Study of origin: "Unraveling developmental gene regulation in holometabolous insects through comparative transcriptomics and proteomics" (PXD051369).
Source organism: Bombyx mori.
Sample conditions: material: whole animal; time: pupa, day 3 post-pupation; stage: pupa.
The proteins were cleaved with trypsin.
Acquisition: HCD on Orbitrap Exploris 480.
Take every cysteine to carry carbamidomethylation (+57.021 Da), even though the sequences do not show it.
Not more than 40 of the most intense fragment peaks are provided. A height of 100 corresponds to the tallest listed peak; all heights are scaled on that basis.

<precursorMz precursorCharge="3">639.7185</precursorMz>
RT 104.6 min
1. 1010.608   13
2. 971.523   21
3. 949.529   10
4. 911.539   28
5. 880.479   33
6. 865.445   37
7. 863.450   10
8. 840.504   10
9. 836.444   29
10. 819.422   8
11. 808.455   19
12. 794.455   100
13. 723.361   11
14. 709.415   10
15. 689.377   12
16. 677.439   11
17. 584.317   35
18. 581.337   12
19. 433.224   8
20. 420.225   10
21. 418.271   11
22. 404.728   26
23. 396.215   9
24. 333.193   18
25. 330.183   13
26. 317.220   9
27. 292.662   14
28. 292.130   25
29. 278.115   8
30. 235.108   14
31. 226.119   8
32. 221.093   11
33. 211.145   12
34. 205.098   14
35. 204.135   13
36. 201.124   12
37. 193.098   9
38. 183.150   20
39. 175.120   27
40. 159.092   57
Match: ILHTIVYAVIPLPQPSR
Match confidence: strong
Runners-up: nothing close
Mods: none; Calculated mass: 1916.1248 Da; Intensity explained: 31%; Neutral mass: 1916.134 Da; Residues whose order the peaks leave open: I1-V6, P11-L12, P13-S16
Fragment matches: 175.120 [y1], 292.662 [y5++], 584.317 [y5], 677.439 [b6], 794.455 [y7], 840.504 [b7], 911.539 [b8], 1010.608 [b9]